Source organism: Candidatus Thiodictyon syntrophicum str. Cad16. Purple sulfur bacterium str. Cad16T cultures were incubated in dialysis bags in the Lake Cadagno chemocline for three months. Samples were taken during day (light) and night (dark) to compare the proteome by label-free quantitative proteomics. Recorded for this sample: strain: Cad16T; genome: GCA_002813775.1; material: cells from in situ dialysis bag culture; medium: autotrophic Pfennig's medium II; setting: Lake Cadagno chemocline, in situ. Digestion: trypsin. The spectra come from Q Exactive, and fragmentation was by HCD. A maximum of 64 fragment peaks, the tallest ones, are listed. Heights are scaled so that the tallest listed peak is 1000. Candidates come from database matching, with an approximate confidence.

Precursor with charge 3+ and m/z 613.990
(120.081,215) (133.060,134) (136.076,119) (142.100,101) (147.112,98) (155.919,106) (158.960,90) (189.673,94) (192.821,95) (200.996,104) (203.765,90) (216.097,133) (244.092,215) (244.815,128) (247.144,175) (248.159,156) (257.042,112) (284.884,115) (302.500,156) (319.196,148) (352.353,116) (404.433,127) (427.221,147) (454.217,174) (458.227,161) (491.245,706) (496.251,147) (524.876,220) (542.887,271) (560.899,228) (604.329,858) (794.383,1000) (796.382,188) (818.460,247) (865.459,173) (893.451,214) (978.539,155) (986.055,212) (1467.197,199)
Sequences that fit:
1) YFRPTEVETLLGDATK | 0.99
Modifications: none | Molecular formula: C83H130N20O27 | Monoisotopic mass: 1838.9414 Da | Intensity explained: 53% | Protein match: GDP-mannose 4,6-dehydratase (gmd, A0A2K8UG26) | Order not fixed by the main ion series: Y1-E6, T9-L10, G12-D13
Fragment ions:
- y1, 147.112
- y2, 248.159
- y3, 319.196
- y5, 491.245
- y6, 604.329
- y8, 818.460
- b6, 794.383
- b7, 893.451
- a7, 865.459
- internal-GDA, 244.092
- internal-PTEV, 427.221
- Imm-F, 120.081
- Imm-Y, 136.076